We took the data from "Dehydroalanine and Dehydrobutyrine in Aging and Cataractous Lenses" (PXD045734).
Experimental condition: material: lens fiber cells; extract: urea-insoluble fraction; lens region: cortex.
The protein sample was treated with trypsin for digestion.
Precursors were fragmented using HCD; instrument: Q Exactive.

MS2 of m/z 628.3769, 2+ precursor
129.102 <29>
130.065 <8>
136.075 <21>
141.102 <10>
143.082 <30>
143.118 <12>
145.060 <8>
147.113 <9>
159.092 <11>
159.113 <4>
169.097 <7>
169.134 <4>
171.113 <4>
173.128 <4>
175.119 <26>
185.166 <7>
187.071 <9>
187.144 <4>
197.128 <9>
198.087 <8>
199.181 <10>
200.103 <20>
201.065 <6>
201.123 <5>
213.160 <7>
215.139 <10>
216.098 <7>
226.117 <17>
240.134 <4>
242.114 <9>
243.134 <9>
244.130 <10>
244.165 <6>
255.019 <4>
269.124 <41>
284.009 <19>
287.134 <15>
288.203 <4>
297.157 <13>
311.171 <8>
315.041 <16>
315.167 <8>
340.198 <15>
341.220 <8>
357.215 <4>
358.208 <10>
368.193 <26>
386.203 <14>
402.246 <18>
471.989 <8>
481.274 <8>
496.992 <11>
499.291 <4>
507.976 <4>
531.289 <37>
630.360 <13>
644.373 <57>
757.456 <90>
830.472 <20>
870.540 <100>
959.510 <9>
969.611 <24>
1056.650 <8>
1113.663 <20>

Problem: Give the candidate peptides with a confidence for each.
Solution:
#1 AAGSVILLENLR: 99%

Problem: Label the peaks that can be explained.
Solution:
870.540,y7
757.456,y6
644.373,y5
269.124,b4-H2O
531.289,y4
143.082,b2
175.119,y1
368.193,b5-H2O
969.611,y8
1113.663,y10
200.103,b3
402.246,y3
226.117,GSV-H2O internal
287.134,b4
386.203,b5
244.130,GSV internal
358.208,a5
215.139,LE-CO internal
243.134,LE internal
481.274,b6-H2O
315.167,AGSV internal
198.087,AGS-H2O internal
1056.650,y9
145.060,GS internal
185.166,VI-CO internal
216.098,AGS internal
213.160,VI internal
288.203,y2
357.215,GSVI internal
499.291,b6

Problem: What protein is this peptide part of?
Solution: Phosphoglycerate kinase 1 (PGK1, P00558), residues 112 to 123.